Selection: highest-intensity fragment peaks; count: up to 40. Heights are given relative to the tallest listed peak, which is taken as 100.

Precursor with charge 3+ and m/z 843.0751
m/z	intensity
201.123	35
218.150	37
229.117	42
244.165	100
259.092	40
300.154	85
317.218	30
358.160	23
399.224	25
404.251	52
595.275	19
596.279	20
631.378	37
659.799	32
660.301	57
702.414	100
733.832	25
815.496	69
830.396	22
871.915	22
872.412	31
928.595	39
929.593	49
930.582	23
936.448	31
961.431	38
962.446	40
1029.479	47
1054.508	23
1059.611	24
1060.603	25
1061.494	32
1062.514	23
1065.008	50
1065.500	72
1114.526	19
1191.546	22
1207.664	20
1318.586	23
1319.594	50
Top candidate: AVEVAWETLQEEFSRFMTEPK (prob. 90%)
Modifications: none
Precursor mass error: -2.6 ppm
Share of listed intensity explained: 29%
Residues whose order the peaks leave open: A1-E3, T8-E19, P20-K21
Fragment ions:
229.117: y4-NH3++
244.165: y2
300.154: b3
399.224: b4
871.915: y14++
872.412: y14++ iso1
936.448: y15++
1029.479: y16++
1065.008: y17++
1114.526: y18++
Another precursor seems to contribute: ELRETNSMVEEFMLLANISVAK, charge 3, m/z 842.10; its peaks: y2 218.150, y3 317.218, y4 404.251, y6 631.378, y7 702.414, y8 815.496, b7 830.396, b8 961.431, b11 1318.586

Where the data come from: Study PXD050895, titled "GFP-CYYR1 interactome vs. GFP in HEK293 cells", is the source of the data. Sample species: Homo sapiens. Sample conditions: strain: HEK293; material: cell lysate; extract: GFP-Trap affinity pull-down. Protease used: trypsin. Setup: Q Exactive HF-X, HCD.